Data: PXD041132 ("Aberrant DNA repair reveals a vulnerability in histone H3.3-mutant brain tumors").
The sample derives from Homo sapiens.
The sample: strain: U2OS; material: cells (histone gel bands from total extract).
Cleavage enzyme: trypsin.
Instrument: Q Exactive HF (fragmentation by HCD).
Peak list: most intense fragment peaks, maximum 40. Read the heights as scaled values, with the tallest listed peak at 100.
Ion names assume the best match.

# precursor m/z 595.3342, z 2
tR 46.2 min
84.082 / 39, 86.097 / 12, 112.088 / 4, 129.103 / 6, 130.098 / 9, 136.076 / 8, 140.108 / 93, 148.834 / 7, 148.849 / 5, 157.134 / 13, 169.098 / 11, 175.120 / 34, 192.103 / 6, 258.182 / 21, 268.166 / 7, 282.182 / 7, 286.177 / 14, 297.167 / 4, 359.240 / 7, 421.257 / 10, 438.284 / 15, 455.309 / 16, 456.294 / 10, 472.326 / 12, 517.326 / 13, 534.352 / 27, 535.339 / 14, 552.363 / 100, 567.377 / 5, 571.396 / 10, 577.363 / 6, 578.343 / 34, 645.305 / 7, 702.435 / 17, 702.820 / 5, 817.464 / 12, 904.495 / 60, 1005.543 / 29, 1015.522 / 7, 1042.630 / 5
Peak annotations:
86.097 imm(L/I)
112.088 imm(R-NH3)
157.134 a1
175.120 y1
258.182 a2
268.166 b2-H2O
286.177 b2
359.240 y2
472.326 y3
571.396 y4
702.435 y5
817.464 y6
904.495 y7
1005.543 y8
Assignment: K[Propionyl]TSDMVLK[Propionyl]R (strong)
Calculated monoisotopic mass: 1188.6536 Da
Mass error: +0.2 ppm
Bonds covered: 8 of 8
Source protein: Kinetochore-associated protein NSL1 homolog (NSL1, Q96IY1)
Position in protein: 250-258
Species: Homo sapiens
Observed mass: 1188.654 Da
Order not fixed by the main ion series: none